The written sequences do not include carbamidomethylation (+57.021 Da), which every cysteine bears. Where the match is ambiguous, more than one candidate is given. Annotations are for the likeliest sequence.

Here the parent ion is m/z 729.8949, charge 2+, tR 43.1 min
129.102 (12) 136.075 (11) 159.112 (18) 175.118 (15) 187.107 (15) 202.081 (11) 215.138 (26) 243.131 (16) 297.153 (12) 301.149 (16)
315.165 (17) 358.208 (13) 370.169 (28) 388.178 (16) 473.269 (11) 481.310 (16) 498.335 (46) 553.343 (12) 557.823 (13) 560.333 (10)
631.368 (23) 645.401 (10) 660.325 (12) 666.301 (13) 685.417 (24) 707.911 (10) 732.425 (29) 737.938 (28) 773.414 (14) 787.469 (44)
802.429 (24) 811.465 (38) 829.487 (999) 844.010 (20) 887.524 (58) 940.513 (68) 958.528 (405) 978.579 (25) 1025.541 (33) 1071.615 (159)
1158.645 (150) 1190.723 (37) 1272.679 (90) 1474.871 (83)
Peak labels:
- 175.118: y1 +R
- 498.335: y4 +PIL
- 645.401: y5 +F
- 829.487: y7 +PS
- 958.528: y8 +E
- 1071.615: y9 +L
- 1158.645: y10 +S
- 1272.679: y11 +N
- 187.107: b2 +SV
- 301.149: b3 +N
- 388.178: b4 +S
- 481.310: y4-NH3
- 358.208: y6-NH3++
- 940.513: y8-H2O
- 370.169: b4-H2O
- 159.112: a2
- 202.081: int. NS
- 215.138: int. LE-CO
- 243.131: int. LE
- 297.153: int. NSL-H2O
- 315.165: int. NSL
Possible identities:
* SVNSLEPSFPILR	0.99
Mods: none | Calculated mass: 1457.7878 Da | Precursor mass error: -8.6 ppm | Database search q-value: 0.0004 | Protein: Uncharacterized protein (PPAR00522_LOCUS1152, A0A7S0UJV7) | Neutral mass: 1457.775 Da | Order not fixed by the main ion series: S1-V2, P7-S8, P10-L12

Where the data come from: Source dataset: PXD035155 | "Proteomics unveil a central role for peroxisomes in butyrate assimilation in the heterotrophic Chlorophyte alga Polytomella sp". Biological source: Polytomella sp. SAG 198.80. Sample conditions: strain: SAG 198.80; material: cells; medium: HAP medium with acetate (1 gC/L); time: exponential growth phase. Digest: trypsin. Instrument = Q Exactive HF.